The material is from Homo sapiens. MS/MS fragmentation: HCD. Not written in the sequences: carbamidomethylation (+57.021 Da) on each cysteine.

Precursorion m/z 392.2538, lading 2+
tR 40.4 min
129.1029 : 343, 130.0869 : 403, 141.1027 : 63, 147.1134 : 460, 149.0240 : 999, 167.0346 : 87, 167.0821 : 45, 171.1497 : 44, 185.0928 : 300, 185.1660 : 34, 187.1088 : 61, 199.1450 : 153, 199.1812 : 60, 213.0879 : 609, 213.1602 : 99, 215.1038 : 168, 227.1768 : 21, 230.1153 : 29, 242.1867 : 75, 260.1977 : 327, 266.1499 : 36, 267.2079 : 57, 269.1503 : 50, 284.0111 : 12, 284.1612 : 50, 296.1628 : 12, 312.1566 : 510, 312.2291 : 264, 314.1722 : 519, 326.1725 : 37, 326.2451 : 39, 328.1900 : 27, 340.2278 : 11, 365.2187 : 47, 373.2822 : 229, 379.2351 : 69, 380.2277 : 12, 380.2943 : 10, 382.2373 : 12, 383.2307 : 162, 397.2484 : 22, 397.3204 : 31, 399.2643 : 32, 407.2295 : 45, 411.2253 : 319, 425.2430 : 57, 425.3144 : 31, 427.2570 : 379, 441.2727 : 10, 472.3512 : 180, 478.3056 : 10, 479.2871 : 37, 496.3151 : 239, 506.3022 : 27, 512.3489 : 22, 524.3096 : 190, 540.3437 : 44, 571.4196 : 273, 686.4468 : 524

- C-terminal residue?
  Residue: lysine (K).

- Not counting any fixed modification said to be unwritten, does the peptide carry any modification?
  Negative.

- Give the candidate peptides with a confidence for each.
  PDVVLIK
ID confidence: very likely, 85%
Could also be: PDVVLLK [long shot, 15%]

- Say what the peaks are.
  m/z 147.1134: y1
m/z 260.1977: y2
m/z 373.2822: y3
m/z 472.3512: y4
m/z 571.4196: y5
m/z 686.4468: y6
m/z 213.0879: b2
m/z 312.1566: b3
m/z 411.2253: b4
m/z 524.3096: b5
m/z 129.1029: y1-H2O
m/z 130.0869: y1-NH3
m/z 242.1867: y2-H2O
m/z 506.3022: b5-H2O
m/z 185.0928: a2
m/z 284.1612: a3
m/z 383.2307: a4
m/z 496.3151: a5
m/z 171.1497: internal VV-CO
m/z 185.1660: internal VL-CO
m/z 187.1088: internal DV-CO
m/z 199.1450: internal VV
m/z 199.1812: internal LI-CO
m/z 213.1602: internal VL
m/z 215.1038: internal DV
m/z 227.1768: internal LI
m/z 312.2291: internal VVL
m/z 314.1722: internal DVV
m/z 326.2451: internal VLI
m/z 425.3144: internal VVLI
m/z 427.2570: internal DVVL

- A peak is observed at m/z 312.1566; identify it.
  At m/z 312.1566: b3, corresponding to the first 3 residues (PDV), charge 1+.

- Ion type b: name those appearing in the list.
  b2, b3, b4 and b5.

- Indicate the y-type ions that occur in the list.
  y1, y2, y3, y4, y5 and y6.